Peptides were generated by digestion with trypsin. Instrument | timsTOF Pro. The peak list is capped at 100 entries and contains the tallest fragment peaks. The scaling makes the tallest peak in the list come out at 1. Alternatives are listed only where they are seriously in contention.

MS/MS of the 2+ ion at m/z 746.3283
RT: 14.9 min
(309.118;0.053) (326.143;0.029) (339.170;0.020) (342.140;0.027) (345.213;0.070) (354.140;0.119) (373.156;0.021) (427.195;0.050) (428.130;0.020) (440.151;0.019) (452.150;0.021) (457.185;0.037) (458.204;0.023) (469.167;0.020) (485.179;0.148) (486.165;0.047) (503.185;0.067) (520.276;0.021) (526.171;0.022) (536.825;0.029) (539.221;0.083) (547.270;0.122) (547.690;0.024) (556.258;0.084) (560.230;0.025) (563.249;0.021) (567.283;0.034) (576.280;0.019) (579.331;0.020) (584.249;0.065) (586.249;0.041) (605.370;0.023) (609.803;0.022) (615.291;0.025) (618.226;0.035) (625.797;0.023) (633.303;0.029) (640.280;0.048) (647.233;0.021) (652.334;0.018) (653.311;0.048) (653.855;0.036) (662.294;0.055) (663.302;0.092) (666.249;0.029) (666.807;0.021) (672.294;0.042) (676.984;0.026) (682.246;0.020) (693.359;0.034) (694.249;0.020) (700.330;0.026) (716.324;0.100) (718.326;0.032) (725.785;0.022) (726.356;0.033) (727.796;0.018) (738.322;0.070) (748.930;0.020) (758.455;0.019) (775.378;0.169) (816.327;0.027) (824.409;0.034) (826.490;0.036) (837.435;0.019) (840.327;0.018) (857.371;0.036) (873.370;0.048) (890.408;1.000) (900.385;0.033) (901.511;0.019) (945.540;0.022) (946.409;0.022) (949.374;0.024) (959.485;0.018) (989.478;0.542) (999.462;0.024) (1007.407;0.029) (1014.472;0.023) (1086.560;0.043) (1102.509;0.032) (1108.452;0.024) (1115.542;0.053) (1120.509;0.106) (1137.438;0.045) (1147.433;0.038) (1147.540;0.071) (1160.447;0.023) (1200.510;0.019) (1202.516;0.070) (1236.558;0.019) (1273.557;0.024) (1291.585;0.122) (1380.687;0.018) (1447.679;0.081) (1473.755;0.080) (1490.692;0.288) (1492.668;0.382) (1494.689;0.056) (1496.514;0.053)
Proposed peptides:
  EAGNMVDLDSDPTK [firm]
Molecular formula: C60H98N16O26S; Calculated monoisotopic mass: 1490.6559 Da; Share of listed intensity explained: 44%; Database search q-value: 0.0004; Protein match: Potassium-transporting ATPase ATP-binding subunit (kdpB, Q9A7X7); Taxon: Caulobacter vibrioides; Measured neutral mass: 1490.642 Da
Peak annotations:
345.213: y3
547.270: y5
662.294: y6
775.378: y7
890.408: y8
989.478: y9
1120.509: y10
1291.585: y12
503.185: b5
873.370: y8-17
1102.509: y10-18
1273.557: y12-18
354.140: b4-18
485.179: b5-18
486.165: b5-17
584.249: b6-18